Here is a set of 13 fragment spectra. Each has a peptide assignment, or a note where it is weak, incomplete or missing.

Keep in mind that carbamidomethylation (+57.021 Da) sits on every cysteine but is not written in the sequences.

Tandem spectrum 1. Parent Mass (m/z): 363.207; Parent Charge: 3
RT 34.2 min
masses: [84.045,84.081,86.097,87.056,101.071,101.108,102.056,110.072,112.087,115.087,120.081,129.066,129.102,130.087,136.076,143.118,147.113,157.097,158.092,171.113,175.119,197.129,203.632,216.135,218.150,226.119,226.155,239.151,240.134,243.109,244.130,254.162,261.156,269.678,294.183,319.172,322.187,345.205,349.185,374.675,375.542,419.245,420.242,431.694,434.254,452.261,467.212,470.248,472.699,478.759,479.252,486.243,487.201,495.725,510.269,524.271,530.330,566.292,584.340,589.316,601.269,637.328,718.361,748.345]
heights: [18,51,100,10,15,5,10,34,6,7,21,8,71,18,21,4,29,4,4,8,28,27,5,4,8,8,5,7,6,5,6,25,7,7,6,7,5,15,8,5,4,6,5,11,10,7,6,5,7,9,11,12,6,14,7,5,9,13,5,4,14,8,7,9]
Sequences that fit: not identified

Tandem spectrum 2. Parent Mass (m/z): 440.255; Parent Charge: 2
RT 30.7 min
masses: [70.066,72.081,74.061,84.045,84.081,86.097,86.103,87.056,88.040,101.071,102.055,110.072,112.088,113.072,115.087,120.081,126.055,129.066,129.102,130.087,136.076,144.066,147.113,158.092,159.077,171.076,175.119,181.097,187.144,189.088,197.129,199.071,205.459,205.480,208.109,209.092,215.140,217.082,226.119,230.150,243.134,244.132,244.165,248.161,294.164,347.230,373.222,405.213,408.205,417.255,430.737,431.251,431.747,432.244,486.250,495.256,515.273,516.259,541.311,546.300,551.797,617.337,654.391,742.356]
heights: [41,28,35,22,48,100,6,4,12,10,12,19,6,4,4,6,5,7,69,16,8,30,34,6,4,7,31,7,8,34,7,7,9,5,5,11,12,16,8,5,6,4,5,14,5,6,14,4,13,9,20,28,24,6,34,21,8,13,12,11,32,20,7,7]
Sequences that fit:
* QPLGHVTK	85%
Modifications: none; Backbone bonds with an ion: 5 of 7
Interpreted peaks:
70.066 → P immonium
72.081 → V immonium
74.061 → T immonium
84.045 → Q-NH3 immonium
84.081 → K-NH3 immonium
86.097 → L/I immonium
101.071 → a1
110.072 → H immonium
129.102 → y1-H2O
130.087 → y1-NH3
147.113 → y1
208.109 → b2-H2O
209.092 → b2-NH3
226.119 → b2
230.150 → y2-H2O
248.161 → y2
347.230 → y3
431.251 → precursor-H2O++
431.747 → precursor-NH3++
515.273 → b5-H2O
516.259 → b5-NH3
541.311 → y5
654.391 → y6

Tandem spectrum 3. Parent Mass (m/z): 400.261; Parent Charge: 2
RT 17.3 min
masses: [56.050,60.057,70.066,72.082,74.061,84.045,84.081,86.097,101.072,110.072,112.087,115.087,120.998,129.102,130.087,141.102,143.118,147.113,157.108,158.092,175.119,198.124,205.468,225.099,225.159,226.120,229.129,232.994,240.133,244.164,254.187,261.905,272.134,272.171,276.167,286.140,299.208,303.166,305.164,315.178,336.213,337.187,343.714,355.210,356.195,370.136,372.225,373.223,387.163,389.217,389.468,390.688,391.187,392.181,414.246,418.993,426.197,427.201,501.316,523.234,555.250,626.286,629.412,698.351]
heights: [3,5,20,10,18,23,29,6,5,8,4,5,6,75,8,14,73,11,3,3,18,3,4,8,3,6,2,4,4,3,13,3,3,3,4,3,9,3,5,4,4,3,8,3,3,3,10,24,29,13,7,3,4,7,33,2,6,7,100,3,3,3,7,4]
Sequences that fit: no reliable match

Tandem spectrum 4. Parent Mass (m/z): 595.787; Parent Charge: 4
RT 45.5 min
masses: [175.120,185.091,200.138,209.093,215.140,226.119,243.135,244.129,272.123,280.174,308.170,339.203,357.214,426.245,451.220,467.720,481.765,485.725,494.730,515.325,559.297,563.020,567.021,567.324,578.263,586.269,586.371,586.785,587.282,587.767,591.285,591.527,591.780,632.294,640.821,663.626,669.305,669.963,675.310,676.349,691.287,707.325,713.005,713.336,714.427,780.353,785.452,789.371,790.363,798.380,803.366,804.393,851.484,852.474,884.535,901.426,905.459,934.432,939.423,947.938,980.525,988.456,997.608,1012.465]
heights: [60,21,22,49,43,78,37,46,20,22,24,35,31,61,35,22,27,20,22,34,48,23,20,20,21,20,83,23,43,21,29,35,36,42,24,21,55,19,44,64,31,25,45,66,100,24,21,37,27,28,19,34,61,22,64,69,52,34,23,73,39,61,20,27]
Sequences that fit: unknown

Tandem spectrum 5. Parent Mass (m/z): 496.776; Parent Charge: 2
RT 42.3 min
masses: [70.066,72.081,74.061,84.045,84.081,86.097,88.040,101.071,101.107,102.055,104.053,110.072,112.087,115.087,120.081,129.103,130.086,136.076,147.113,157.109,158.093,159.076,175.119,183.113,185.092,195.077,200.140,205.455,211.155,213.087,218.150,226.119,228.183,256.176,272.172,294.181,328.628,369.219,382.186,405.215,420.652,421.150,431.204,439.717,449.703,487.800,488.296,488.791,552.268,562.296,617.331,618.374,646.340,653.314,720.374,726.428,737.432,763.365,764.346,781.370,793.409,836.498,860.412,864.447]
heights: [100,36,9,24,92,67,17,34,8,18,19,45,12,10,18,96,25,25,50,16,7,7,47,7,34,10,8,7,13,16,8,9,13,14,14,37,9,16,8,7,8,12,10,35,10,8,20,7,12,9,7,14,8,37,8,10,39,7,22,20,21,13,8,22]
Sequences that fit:
* KAFAGELEK	70%
Interpreted peaks:
84.045 → E-H2O immonium
84.081 → K-NH3 immonium
86.097 → L/I immonium
101.107 → a1
102.055 → E immonium
120.081 → F immonium
129.103 → y1-H2O
130.086 → y1-NH3
147.113 → y1
183.113 → b2-NH3
200.140 → b2
646.340 → y6
793.409 → y7
864.447 → y8

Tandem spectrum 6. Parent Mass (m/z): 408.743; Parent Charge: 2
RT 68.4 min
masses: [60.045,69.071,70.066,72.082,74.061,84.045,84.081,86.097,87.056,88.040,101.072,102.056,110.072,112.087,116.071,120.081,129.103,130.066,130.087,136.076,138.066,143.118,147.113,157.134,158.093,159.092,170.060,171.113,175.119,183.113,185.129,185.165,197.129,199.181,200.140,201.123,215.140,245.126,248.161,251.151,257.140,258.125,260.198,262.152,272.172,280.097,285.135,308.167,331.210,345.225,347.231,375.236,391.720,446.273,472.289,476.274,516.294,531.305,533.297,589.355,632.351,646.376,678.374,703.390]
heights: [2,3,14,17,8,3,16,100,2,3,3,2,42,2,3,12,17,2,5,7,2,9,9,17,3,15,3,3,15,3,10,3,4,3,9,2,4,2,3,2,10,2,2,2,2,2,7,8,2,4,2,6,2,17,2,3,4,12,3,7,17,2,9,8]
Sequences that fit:
* IAWALSR	95%
Modifications: none; Backbone bonds with an ion: 6 of 6
Interpreted peaks:
60.045 → S immonium
86.097 → L/I immonium
112.087 → R-NH3 immonium
157.134 → a2
158.093 → y1-NH3
159.092 → W immonium
175.119 → y1
183.113 → internal LS-H2O
185.129 → b2
201.123 → internal LS
245.126 → y2-NH3
258.125 → internal AW
262.152 → y2
308.167 → y5-NH3++
375.236 → y3
446.273 → y4
632.351 → y5
703.390 → y6

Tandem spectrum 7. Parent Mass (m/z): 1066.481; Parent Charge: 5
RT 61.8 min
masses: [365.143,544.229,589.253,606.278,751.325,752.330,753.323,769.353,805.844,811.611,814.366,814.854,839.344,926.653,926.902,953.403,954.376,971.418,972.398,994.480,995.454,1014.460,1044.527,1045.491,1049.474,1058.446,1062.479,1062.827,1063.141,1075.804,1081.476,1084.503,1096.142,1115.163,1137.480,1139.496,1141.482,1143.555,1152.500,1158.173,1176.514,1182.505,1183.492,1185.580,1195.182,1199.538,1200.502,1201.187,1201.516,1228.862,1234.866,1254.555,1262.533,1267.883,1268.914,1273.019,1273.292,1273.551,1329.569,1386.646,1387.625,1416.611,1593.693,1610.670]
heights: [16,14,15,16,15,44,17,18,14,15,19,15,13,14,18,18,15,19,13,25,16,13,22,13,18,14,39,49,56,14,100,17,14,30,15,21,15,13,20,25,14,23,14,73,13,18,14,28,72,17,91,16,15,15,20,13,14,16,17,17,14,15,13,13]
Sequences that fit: none found

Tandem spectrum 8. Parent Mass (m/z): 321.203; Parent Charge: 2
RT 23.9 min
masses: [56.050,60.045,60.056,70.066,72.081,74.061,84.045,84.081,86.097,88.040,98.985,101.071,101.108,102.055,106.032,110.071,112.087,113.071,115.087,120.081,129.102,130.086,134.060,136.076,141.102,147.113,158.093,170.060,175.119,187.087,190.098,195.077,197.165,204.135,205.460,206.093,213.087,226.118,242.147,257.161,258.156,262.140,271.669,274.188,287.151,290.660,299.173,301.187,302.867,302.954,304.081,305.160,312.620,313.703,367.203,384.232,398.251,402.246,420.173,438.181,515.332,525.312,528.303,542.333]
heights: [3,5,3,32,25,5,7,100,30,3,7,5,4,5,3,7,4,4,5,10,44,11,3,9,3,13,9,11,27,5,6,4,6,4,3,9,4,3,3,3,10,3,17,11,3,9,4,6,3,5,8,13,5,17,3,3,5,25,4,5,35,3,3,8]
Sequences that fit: unidentified

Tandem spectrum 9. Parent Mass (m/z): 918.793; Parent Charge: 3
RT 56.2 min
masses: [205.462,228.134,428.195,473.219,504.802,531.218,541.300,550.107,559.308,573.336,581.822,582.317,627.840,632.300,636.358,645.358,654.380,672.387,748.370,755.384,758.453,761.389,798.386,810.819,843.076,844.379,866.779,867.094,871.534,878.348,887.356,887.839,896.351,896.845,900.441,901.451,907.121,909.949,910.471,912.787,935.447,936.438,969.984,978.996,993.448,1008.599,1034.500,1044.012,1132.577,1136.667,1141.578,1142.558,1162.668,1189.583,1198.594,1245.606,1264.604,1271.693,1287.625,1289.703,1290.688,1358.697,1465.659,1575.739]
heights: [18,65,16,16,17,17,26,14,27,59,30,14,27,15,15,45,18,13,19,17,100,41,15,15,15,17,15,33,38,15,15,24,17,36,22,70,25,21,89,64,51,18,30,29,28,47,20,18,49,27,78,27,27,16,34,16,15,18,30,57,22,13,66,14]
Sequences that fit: unidentified

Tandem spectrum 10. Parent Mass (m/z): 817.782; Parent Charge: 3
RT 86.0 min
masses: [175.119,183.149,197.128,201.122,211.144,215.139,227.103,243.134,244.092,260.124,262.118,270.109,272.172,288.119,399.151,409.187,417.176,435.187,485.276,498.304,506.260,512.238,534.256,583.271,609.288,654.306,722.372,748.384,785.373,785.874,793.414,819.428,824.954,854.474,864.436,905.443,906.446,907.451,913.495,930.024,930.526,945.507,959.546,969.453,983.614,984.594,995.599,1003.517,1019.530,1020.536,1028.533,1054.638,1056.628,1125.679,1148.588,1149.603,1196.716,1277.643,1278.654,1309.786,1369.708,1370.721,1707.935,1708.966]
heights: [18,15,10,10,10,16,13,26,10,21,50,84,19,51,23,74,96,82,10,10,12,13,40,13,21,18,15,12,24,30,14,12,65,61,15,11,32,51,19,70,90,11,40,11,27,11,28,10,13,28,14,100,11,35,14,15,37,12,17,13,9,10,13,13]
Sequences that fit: unknown

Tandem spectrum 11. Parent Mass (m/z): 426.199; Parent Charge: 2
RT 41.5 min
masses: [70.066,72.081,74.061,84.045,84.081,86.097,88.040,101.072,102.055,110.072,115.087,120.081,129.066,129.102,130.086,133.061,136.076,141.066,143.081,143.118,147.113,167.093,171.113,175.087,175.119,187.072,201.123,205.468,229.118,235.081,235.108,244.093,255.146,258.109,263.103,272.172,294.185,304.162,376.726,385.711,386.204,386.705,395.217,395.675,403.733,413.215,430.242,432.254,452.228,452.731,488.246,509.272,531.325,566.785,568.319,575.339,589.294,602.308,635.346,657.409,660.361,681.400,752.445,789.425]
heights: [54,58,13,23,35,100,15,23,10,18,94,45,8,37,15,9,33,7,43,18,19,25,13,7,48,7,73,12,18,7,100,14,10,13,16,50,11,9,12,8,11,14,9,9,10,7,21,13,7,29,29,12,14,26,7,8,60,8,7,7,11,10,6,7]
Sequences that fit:
* DFTSEPR	55%
Interpreted peaks:
70.066 → P immonium
74.061 → T immonium
84.045 → E-H2O immonium
88.040 → a1
102.055 → E immonium
120.081 → F immonium
175.119 → y1
235.108 → a2
255.146 → y2-NH3
263.103 → b2
272.172 → y2
488.246 → y4
589.294 → y5

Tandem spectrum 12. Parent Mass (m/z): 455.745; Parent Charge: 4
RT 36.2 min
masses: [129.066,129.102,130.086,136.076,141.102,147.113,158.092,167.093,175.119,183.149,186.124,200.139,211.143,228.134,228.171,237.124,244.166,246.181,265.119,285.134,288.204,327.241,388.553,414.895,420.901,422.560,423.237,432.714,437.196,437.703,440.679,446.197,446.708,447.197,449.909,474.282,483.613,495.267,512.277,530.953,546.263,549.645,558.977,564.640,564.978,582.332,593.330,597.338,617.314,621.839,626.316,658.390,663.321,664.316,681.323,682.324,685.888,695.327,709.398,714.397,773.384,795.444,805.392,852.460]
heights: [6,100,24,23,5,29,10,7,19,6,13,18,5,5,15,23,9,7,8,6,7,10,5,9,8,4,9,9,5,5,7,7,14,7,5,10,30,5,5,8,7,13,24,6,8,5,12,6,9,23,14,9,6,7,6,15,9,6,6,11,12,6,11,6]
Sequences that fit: no peptide assigned

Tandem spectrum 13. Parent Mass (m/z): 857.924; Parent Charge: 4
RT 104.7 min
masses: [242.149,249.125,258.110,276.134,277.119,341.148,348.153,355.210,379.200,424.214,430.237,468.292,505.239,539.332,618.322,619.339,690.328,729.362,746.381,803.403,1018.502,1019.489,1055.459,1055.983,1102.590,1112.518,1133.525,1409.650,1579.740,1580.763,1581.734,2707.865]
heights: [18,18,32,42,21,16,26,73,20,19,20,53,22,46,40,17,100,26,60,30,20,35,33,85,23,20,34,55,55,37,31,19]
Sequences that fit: no peptide assigned

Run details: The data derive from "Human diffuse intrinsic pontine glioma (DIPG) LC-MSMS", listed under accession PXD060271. The sample was obtained from Homo sapiens. The protease used was trypsin. Note that the data were acquired on Q Exactive HF with HCD fragmentation.